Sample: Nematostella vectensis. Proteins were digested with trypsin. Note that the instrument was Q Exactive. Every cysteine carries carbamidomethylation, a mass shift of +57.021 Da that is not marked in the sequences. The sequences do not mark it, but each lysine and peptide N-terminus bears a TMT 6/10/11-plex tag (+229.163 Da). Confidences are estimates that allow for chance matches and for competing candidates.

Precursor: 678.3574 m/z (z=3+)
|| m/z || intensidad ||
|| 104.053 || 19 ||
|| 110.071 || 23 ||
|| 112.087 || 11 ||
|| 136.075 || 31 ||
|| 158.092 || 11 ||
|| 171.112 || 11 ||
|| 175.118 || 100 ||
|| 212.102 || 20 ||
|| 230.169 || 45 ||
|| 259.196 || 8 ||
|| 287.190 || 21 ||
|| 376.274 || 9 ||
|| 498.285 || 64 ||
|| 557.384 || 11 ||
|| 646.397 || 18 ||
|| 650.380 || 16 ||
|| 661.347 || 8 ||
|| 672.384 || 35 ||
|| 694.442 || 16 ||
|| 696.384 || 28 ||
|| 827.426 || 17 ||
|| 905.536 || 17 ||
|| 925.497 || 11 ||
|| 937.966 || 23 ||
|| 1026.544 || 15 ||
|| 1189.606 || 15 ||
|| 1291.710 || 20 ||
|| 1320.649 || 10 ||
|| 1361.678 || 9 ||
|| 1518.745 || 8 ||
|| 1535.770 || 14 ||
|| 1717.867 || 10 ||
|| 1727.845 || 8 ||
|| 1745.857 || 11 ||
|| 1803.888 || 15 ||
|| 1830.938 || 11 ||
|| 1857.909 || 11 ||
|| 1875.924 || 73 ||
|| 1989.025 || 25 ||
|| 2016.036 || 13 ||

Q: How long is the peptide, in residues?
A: A total of 15 residues.

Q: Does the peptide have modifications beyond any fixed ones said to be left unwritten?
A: No, there is none to report.

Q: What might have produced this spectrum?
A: GPNPTMYTNRPWTIR
Confidence in the match: 99%
Also possible: none in contention

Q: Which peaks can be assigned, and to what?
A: imm. M (104.053); imm. R-NH3 (112.087); imm. Y (136.075); y1-NH3 (158.092); y1 (175.118); int PN (212.102); intact tag (230.169); a1 (259.196); b1 (287.190); b3 (498.285); y5 (672.384); b5 (696.384); b6 (827.426); y7-NH3 (925.497); y8-NH3 (1026.544); y9-NH3 (1189.606); y10-NH3 (1320.649); b10 (1361.678); y12-NH3 (1518.745); y12 (1535.770); a13 (1717.867); b13-H2O (1727.845); b13 (1745.857)

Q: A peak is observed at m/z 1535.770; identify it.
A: That's y12 at m/z 1535.770, in other words the last 12 residues (PTMYTNRPWTIR), charge 1+.

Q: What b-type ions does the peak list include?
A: b1, b3, b5, b6, b10 and b13.